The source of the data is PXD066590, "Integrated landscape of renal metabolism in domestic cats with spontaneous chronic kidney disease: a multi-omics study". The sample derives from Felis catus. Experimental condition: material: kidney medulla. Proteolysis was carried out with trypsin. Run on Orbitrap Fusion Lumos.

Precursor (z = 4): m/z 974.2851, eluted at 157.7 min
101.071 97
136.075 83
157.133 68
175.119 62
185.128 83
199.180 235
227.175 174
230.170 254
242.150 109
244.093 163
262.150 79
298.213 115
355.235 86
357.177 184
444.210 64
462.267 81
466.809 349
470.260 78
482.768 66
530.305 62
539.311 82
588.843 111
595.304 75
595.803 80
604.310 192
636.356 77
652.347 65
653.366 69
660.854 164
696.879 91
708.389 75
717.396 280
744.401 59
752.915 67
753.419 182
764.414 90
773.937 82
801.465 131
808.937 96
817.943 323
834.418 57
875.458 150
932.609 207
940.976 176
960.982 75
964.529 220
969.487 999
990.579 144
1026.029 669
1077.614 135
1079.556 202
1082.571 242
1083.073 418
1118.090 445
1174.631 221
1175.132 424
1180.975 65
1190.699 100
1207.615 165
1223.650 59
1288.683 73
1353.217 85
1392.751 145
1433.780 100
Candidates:
* ILQDYK(tmt)SLQDIIAILGMDELSEEDK(tmt)LTVSR	99%
Elemental formula: C166[13C]8H291N39[15N]2O56S | Theoretical neutral mass: 3893.1113 Da | Mass error: -0.0 ppm | Matched intensity: 83% | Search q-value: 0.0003 | Residues the ladder does not order: Y5-K6, E23-D24, K25-L26, T27-V28
Fragment ions: {"y15²⁺": 969.487, "y16²⁺": 1026.029, "y18²⁺": 1118.090, "y19²⁺ isotope": 1175.132, "y17²⁺ isotope": 1083.073, "y6²⁺": 466.809, "y12²⁺": 817.943, "b10²⁺": 717.396, "whole tag": 230.170, "y17²⁺": 1082.571, "a2": 199.180, "y19²⁺": 1174.631, "y6": 932.609, "internal LQD": 357.177, "y11²⁺": 753.419, "y14²⁺": 940.976, "b2": 227.175, "internal QD": 244.093, "y13²⁺": 875.458, "y10": 1392.751, "b6": 990.579, "b7": 1077.614, "internal IIA": 298.213, "y8²⁺": 588.843, "internal LQ": 242.150, "b8": 1190.699, "b10": 1433.780, "Imm-Q": 101.071, "y12-H2O²⁺": 808.937, "y10²⁺": 696.879, "internal QDYK(tmt)": 764.414, "b3": 355.235, "internal IA": 185.128, "Imm-Y": 136.075, "b11²⁺": 773.937, "b7²⁺": 539.311, "y4": 462.267, "y2": 262.150, "b4": 470.260, "internal DYK(tmt)": 636.356, "b10-H2O²⁺": 708.389, "y15-NH3²⁺": 960.982, "y21²⁺": 1288.683, "y9²⁺": 653.366, "internal IA-CO": 157.133, "internal SLQD": 444.210, "y1": 175.119, "b7-H2O²⁺": 530.305}